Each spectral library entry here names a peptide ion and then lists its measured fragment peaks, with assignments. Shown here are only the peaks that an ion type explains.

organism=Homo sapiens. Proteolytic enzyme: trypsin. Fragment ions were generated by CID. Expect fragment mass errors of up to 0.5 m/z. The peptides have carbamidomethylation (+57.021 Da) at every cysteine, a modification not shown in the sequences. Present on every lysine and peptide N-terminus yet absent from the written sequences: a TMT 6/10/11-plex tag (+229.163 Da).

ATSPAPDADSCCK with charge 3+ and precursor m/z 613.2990
348.71 18 = y_3^2
376.21 74 = y_1
377.20 19 = y_1 iso1
470.84 28 = b_8^2
485.17 13 = y_6^2
489.33 15 = b_3
528.34 23 = b_9^2
536.20 67 = y_2
537.18 12 = y_2 iso1
571.70 58 = b_10^2
591.39 73 = y_8^2
657.26 100 = b_5
658.22 22 = b_5 iso1
696.19 29 = y_3
731.83 10 = b_12^2
869.21 16 = b_7
898.43 12 = y_5
940.42 13 = b_8
1055.36 14 = b_9
1067.37 14 = y_7-NH3
P(correct): 99%

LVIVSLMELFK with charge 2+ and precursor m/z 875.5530
343.31 59 = b_1
376.31 70 = y_1
442.24 86 = b_2
523.18 84 = y_2
527.16 26 = a_3
555.45 84 = b_3
556.30 24 = b_3 iso1
636.29 32 = y_3
654.39 72 = b_4
655.38 27 = b_4 iso1
741.35 70 = b_5
765.64 42 = y_4
836.39 64 = b_6-H2O
837.50 40 = b_6-H2O iso1
854.56 27 = b_6
866.56 94 = parent-H2O^2
896.28 71 = y_5
985.54 32 = b_7
1009.71 29 = y_6
1096.47 100 = y_7
1114.55 44 = b_8
1115.60 30 = b_8 iso1
1195.67 66 = y_8
1196.60 29 = y_8 iso1
1227.84 30 = b_9
1308.62 47 = y_9
1309.71 27 = y_9 iso1
1407.85 60 = y_10
P(correct): 99%

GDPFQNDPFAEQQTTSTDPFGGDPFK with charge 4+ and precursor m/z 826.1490
310.83 45 = y_3^2
368.37 5 = y_4^2
376.34 17 = y_1
402.22 7 = b_2
502.28 8 = b_7^2
523.27 15 = y_2
547.45 40 = y_8^2
550.93 9 = b_8^2
605.02 24 = y_9^2
620.31 100 = y_3
621.30 29 = y_3 iso1
646.17 9 = b_4
655.28 13 = y_10^2
699.08 22 = y_11^2
735.19 10 = y_4
749.60 21 = y_12^2
774.22 9 = b_5
792.21 10 = y_5
793.26 5 = y_5 iso1
800.24 25 = y_13^2
849.31 9 = y_6
852.63 19 = b_13^2
864.10 9 = y_14^2
888.38 10 = b_6
903.24 33 = b_14^2
928.26 5 = y_15^2
944.80 35 = b_15-H2O^2
953.44 6 = b_15^2
979.37 13 = y_7-NH3
992.67 6 = y_16^2
1003.39 23 = b_7
1004.39 12 = b_7 iso1
1093.48 7 = y_8
1105.20 13 = b_18^2
1150.34 6 = y_19^2
1247.46 5 = b_9
P(correct): 99%